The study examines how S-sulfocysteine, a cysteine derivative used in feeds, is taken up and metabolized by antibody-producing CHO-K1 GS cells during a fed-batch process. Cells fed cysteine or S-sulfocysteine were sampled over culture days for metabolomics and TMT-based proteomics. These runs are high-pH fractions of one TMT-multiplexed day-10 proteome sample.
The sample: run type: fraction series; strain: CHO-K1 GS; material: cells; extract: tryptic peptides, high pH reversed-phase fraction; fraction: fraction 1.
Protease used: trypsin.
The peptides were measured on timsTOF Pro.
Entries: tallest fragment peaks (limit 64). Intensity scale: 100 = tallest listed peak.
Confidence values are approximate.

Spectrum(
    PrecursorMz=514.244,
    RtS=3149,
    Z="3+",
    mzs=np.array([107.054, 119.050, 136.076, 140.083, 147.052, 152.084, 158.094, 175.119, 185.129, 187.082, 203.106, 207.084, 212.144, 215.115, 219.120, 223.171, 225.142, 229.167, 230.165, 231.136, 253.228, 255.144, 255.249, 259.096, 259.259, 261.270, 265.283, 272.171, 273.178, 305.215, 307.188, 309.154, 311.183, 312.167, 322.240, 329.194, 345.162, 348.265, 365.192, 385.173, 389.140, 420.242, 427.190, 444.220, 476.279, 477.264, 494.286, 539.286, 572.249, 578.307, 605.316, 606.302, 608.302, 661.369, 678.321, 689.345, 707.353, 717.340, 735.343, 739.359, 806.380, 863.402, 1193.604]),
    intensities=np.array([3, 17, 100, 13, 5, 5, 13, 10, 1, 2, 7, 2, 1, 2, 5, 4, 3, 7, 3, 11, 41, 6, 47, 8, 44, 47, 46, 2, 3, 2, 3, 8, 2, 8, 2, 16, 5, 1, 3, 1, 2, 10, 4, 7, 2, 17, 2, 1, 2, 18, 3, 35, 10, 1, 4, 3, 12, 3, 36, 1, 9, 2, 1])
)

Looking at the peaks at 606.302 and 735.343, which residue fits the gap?
The residue matching the gap of 129.041 is glutamate (E), residue mass 129.043.

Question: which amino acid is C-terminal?
It is arginine (R).

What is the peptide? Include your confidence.
* (+304.21)-DGEEAGAYDGPR - firm

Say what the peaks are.
175.119 is y(1)+ +R, 272.171 is y(2)+ +P, 329.194 is y(3)+ +G, 444.220 is y(4)+ +D, 678.321 is y(6)+ +AY, 420.242 is b(1)+ +(+304.21)-D, 477.264 is b(2)+ +G, 606.302 is b(3)+ +E, 735.343 is b(4)+ +E, 806.380 is b(5)+ +A, 863.402 is b(6)+ +G, 158.094 is y(1)-NH3+, 255.144 is y(2)-NH3+, 311.183 is y(3)-H2O+, 312.167 is y(3)-NH3+, 427.190 is y(4)-NH3+, 717.340 is b(4)-H2O+, 578.307 is a(3)+, 707.353 is a(4)+, 136.076 is imm(Y), 305.215 is whole tag

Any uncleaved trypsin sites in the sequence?
No site was missed.

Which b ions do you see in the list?
b1, b2, b3, b4, b5 and b6.

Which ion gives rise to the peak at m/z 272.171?
m/z 272.171 is assigned as y(2)+, that is, the last 2 residues (PR), charge 1+.